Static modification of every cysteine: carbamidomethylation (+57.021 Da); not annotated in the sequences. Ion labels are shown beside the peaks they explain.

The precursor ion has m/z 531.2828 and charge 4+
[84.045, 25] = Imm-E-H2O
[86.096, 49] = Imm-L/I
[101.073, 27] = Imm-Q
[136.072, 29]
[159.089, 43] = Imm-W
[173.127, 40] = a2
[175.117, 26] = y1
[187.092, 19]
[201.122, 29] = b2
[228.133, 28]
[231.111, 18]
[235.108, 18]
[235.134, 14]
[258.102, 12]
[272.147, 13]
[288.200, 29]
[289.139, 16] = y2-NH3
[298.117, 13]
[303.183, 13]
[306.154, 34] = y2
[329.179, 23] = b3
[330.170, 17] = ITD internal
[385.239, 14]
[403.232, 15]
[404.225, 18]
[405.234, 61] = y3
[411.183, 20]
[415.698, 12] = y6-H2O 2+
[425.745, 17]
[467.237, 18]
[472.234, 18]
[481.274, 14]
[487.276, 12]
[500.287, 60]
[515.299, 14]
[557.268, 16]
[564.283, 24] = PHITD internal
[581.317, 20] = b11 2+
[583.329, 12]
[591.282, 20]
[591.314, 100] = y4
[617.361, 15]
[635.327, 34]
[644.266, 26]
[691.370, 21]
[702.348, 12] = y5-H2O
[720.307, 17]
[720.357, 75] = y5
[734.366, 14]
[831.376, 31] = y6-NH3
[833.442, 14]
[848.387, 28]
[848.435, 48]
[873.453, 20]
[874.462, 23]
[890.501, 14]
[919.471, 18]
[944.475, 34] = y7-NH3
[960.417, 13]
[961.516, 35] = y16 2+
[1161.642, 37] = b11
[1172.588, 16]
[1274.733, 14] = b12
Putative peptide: TVQVVPHITDAIQEWVMR
P(correct): 0.99
Chemical formula: C95H152N26O27S | Precursor error: -0.9 ppm | Intensity explained: 50% | Backbone bonds with an ion: 9 of 17 | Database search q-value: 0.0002 | Protein match: CTP synthase 1 (CTPS1, P17812) | Protein positions: 110-127 | Taxon: Homo sapiens | Measured neutral mass: 2121.102 Da | Stretches of unproven order: T1-V2, V4-A11

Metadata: Taxon: Homo sapiens. Tryptic peptides from 4 µg cell lysate, injected onto 2 m monolithic silica C18 capillary column (100 µm i.d.), 8 h gradient at 500 nL/min, TripleTOF 5600. The sample: material: induced pluripotent stem cells; strain: 32R1-P32. Enzyme: trypsin. Instrument of acquisition: TripleTOF 5600.